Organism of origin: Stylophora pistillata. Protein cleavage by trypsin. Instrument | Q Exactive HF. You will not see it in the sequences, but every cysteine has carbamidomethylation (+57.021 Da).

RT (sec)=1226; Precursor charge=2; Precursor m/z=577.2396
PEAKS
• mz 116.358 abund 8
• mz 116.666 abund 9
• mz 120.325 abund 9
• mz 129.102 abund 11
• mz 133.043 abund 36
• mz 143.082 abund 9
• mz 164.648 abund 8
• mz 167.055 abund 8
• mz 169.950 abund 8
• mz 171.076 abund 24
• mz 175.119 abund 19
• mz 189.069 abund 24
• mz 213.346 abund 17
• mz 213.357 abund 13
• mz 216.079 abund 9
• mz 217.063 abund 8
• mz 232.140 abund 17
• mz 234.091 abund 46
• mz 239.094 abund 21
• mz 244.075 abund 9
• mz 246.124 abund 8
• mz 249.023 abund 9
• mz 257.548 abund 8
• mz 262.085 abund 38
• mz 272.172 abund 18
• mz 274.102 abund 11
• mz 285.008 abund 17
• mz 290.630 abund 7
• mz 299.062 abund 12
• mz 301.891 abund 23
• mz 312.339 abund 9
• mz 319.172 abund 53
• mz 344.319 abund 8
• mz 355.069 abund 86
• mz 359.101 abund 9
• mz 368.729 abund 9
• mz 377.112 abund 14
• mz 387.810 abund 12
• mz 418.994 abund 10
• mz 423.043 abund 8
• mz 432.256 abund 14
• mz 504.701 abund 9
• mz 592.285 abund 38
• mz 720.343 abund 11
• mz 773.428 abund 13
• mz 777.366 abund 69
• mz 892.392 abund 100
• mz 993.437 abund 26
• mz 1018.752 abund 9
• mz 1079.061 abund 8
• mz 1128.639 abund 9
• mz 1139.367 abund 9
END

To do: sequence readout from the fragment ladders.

A precursor at m/z 577.2396 with charge 2+ means a neutral mass of 1152.465 Da.

From the C-terminus, the y series, with water plus one proton (19.018) as its origin:
y1 175.119: +156.101 = R
y2 232.140: +57.021 = G
y3 319.172: +87.032 = S
y4 432.256: +113.084 = L/I
y5 592.285: +160.029 = C(+57.02)
y6 720.343: +128.058 = Q
y7 777.366: +57.023 = G
y8 892.392: +115.026 = maybe D
y9 993.437: +101.045 = T
Delta (MH+ - last y): 160.03 = C(+57.02)

b series, reading in from the N-terminus, initial value a proton (1.007):
b2 262.085: +261.078 = a gap that fits C(+57.02) + T, or M(+15.99) + N (order open)
b3 377.112: +115.027 = maybe D

Reading, N- to C-terminus: CT{115.027}GQCLSGR (unresolved stretches are given as masses). L is written for L/I.

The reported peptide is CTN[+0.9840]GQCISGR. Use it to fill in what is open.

- N[+0.9840]: calculated 115.027, observed 115.027
Peptide mass: 1152.465 Da (calculated).

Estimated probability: 0.99
Interpreted peaks:
- y(8)+, 892.392
- y(7)+, 777.366
- y(3)+, 319.172
- a(2)+, 234.091
- b(2)+, 262.085
- y(5)+, 592.285
- a(1)+, 133.043
- y(9)+, 993.437
- y(1)+, 175.119
- y(2)+, 232.140
- b(3)+, 377.112
- y(4)+, 432.256
- y(6)+, 720.343
- internal TN[+0.9840]G, 274.102
- b(2)-H2O+, 244.075
- b(3)-H2O+, 359.101